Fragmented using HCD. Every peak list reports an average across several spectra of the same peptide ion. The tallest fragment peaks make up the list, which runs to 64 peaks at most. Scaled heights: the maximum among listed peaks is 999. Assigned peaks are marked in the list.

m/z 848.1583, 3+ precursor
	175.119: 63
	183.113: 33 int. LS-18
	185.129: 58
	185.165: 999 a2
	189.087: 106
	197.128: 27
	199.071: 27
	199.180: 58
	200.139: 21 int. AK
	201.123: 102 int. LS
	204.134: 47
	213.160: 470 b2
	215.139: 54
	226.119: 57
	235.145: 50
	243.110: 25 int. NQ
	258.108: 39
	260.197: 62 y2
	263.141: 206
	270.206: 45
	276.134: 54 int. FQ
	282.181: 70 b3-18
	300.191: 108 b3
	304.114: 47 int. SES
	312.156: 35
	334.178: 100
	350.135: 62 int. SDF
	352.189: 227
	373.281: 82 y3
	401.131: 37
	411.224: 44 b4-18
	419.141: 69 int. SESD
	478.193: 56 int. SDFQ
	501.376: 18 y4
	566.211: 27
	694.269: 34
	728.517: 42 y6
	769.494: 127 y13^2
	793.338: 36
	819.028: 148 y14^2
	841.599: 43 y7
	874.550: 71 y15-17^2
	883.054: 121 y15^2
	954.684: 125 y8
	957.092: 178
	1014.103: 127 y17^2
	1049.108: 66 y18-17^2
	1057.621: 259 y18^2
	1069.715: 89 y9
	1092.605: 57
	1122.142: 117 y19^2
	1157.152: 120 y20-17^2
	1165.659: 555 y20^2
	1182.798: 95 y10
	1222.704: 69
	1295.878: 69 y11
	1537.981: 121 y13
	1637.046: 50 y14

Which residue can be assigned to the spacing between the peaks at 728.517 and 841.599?
The residue matching the gap of 113.082 is leucine or isoleucine (L/I), residue mass 113.084.

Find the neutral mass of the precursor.
Mass (neutral) 2541.453 Da, computed as (m/z − 1.00728) × 3.

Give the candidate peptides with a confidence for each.
VLSESDFQVNQLLDILRAKLLK (prob. 99%)